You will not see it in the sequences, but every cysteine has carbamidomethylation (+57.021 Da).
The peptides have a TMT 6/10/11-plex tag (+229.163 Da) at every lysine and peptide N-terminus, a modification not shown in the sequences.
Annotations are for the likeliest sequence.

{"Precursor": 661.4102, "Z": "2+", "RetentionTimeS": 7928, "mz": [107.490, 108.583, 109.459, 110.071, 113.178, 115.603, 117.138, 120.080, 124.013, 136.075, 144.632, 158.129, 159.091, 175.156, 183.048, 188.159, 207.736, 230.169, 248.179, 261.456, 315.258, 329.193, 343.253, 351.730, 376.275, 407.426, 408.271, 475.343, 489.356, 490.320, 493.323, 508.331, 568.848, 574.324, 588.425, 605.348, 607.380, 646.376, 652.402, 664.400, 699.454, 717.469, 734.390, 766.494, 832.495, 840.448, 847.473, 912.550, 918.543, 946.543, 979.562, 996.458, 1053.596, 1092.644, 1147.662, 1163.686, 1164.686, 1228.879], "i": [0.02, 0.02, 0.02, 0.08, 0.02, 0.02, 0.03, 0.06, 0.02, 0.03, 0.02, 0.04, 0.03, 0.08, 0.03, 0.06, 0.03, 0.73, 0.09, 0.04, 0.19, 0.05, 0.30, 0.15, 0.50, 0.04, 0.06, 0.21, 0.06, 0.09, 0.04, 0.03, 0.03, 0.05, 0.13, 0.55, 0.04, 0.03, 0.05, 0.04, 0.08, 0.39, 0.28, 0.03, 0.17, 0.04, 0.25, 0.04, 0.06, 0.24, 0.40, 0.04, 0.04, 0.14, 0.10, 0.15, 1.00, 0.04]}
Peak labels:
m/z 376.275: y1
m/z 475.343: y2
m/z 588.425: y3
m/z 717.469: y4
m/z 832.495: y5
m/z 979.562: y6
m/z 343.253: b1
m/z 490.320: b2
m/z 605.348: b3
m/z 734.390: b4
m/z 847.473: b5
m/z 946.543: b6
m/z 699.454: y4-18
m/z 315.258: a1
m/z 918.543: a6
m/z 652.402: precursor-18^2+
m/z 120.080: immonium F
m/z 230.169: whole tag
Candidate peptides: {"LFDELVK": "confident"}
Mods: only the fixed ones | Calculated mass: 1320.8059 Da | Explained intensity: 62% | Backbone bonds with an ion: 6 of 6 | Precursor neutral mass: 1320.806 Da | Peptide ends: one end was not made by the enzyme | Order taken from the database: none

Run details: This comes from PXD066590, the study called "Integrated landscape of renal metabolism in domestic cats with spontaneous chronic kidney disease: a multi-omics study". The biological material was derived from Felis catus. Enzyme: trypsin. The instrument used was Orbitrap Fusion Lumos.